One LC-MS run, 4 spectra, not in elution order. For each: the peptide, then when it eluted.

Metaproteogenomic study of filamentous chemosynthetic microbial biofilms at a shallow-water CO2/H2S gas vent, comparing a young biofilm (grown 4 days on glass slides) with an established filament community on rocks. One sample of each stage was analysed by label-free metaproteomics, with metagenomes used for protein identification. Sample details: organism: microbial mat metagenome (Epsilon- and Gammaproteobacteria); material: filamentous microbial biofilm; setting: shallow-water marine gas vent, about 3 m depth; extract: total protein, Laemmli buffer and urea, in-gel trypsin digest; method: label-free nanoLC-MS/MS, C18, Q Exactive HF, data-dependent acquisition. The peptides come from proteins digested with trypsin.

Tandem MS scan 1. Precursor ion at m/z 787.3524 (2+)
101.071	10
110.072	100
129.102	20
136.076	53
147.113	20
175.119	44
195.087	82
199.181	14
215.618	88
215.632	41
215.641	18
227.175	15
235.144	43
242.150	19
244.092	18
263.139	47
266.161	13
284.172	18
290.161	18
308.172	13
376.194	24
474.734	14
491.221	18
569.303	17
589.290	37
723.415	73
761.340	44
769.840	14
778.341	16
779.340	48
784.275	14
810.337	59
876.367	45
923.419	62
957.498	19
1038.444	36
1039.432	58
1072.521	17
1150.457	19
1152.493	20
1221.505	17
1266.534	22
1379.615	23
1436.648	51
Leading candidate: HGLNNDLGFDN[Deamidated]NSR [98%]
Ion assignments: imm. H = 110.072; y1 = 175.119; b2 = 195.087; b3-H2O = 290.161; b3 = 308.172; y3 = 376.194; y4 = 491.221; parent-H2O++ = 778.341; y7 = 810.337; y8 = 923.419; y9 = 1038.444; y10 = 1152.493; y11 = 1266.534; y12 = 1379.615; y13 = 1436.648
RT: 65.0 min

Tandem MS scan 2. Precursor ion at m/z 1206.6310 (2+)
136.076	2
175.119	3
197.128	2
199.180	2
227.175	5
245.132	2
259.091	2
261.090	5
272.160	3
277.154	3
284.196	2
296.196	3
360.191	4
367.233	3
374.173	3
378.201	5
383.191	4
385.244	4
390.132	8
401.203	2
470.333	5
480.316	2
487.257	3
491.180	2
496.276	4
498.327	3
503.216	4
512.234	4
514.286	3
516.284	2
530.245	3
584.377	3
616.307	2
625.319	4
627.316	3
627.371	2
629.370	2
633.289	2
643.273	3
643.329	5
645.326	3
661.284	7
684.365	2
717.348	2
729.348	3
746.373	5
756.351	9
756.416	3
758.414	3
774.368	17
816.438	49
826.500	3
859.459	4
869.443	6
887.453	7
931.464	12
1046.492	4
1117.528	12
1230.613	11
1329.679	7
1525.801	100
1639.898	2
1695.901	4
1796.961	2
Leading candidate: LLMEETGIPVVIADDPLTC[Carbamidomethyl]VAR [99%]
Ion assignments: y1 = 175.119; internal-PV = 197.128; a2 = 199.180; b2 = 227.175; internal-LM = 245.132; internal-EE = 259.091; internal-ME = 261.090; internal-TGI = 272.160; internal-VIA = 284.196; internal-PVV = 296.196; internal-GIPV = 367.233; internal-LME = 374.173; internal-MEE = 390.132; internal-ETGI = 401.203; internal-PVVIA = 480.316; b4 = 487.257; internal-MEET = 491.180; internal-LMEE = 503.216; b6 = 717.348; a7 = 746.373; b7-H2O = 756.351; b7 = 774.368; y7 = 816.438; a8 = 859.459; b8-H2O = 869.443; b8 = 887.453; y8 = 931.464; y9 = 1046.492; y10 = 1117.528; y11 = 1230.613; y12 = 1329.679; y14 = 1525.801; y16 = 1695.901; y17 = 1796.961
RT: 151.5 min

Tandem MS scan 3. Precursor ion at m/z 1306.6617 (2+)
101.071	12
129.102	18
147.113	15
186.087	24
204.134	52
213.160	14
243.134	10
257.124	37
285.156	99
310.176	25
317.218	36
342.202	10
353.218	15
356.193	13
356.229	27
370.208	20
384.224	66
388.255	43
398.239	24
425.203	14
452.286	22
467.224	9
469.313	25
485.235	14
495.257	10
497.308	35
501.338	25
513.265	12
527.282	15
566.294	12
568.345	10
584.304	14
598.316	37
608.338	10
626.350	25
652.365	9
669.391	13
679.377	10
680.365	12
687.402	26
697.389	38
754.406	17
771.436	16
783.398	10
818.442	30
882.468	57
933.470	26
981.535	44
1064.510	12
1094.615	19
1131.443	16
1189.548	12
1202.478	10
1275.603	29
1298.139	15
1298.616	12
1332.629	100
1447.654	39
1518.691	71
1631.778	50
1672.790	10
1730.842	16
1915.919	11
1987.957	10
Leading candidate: VGQVIQ[Deamidated]AGQVIADGPNMDMGELAIGK [99%]
Ion assignments: imm. Q = 101.071; a2 = 129.102; y1 = 147.113; internal-GQ = 186.087; y2 = 204.134; internal-VI = 213.160; internal-IQ[Deamidated] = 243.134; internal-AGQ = 257.124; b3 = 285.156; y3 = 317.218; internal-VIQ[Deamidated] = 342.202; internal-AGQV = 356.193; a4 = 356.229; b4 = 384.224; y4 = 388.255; internal-GQVI = 398.239; a5 = 469.313; b5 = 497.308; y5 = 501.338; b6-H2O = 608.338; b6 = 626.350; y7-H2O = 669.391; b7-H2O = 679.377; b7-NH3 = 680.365; y7 = 687.402; b7 = 697.389; b8 = 754.406; y8 = 818.442; b9 = 882.468; y9 = 933.470; b10 = 981.535; y10 = 1064.510; b11 = 1094.615; y12 = 1275.603; parent-NH3++ = 1298.139; y13 = 1332.629; y14 = 1447.654; y15 = 1518.691; y16 = 1631.778; y17 = 1730.842; y19 = 1915.919
RT: 139.2 min

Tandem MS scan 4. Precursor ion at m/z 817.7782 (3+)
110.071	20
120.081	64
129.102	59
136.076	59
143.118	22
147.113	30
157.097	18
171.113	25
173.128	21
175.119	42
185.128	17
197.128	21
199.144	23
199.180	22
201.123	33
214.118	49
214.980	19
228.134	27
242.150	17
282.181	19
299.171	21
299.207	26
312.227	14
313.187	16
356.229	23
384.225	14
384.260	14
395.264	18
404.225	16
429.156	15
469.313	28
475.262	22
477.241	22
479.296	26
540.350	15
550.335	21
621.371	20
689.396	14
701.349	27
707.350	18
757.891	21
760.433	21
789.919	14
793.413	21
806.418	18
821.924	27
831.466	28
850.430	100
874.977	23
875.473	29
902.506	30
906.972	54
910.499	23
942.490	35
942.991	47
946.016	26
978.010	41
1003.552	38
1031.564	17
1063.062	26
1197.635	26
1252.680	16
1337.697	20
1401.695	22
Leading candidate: GVGLGLAALGGAIGM[Oxidation]GHTAAATIAGTAR [99%]
Ion assignments: imm. H = 110.071; a2 = 129.102; internal-GL-CO = 143.118; b2 = 157.097; internal-GL = 171.113; y1 = 175.119; internal-LA = 185.128; b3 = 214.118; internal-GLG = 228.134; internal-GLA = 242.150; internal-ALGG = 299.171; internal-GLAA = 313.187; a5 = 356.229; b5 = 384.225; y4 = 404.225; y5 = 475.262; b6-H2O = 479.296; b7-H2O = 550.335; b8-H2O = 621.371; y7 = 689.396; y15++ = 701.349; y16++ = 757.891; y8 = 760.433; y18-CH4SO++ = 789.919; y17++ = 793.413; y18++ = 821.924; y9 = 831.466; y19++ = 850.430; y20-CH4SO++ = 874.977; y20-CH4SO++ isotope = 875.473; y10 = 902.506; y20++ = 906.972; y21++ = 942.490; y21++ isotope = 942.991; y22-CH4SO++ = 946.016; y22++ = 978.010; y11 = 1003.552; y24++ = 1063.062; y13 = 1197.635; y15-CH4SO = 1337.697; y15 = 1401.695
RT: 137.4 min